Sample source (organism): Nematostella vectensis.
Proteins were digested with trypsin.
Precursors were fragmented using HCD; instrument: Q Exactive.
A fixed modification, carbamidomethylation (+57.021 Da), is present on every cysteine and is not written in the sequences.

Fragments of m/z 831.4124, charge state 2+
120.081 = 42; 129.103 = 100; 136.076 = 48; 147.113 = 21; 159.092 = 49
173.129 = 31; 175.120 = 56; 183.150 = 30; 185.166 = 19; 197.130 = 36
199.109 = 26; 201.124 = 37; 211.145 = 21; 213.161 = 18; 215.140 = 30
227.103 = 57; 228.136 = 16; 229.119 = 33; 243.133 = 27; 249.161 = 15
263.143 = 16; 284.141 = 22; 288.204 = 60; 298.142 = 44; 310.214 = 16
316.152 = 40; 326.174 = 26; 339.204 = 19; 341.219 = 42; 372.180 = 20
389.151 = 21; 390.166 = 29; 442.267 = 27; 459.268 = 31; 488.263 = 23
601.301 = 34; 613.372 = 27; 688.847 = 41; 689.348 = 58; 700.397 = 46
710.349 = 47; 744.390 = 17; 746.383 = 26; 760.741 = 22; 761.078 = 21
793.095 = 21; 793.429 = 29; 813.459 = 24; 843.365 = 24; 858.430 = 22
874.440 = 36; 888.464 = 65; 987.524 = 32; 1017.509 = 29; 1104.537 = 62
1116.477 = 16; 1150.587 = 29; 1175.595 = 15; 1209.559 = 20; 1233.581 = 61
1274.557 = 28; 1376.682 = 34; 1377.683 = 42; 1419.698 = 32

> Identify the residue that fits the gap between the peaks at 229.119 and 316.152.
The two peaks differ by 87.033; this matches serine (S), residue mass 87.032.

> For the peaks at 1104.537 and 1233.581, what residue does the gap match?
The step is 129.044; glutamate (E) has residue mass 129.043 and matches it.

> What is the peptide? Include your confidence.
LDSIESEGMSPLDLR
ID confidence: confident, 99%

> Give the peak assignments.
175.120 is y1 | 201.124 is a2 | 229.119 is b2 | 288.204 is y2 | 298.142 is b3-H2O | 316.152 is b3 | 326.174 is internal PLD | 613.372 is y5 | 700.397 is y6 | 888.464 is y8 | 1017.509 is y9 | 1104.537 is y10 | 1233.581 is y11

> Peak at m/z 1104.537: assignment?
The ion y10 gives the peak at m/z 1104.537; it corresponds to the last 10 residues (SEGMSPLDLR), charge 1+.

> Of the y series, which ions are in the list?
y1, y2, y5, y6, y8, y9, y10 and y11.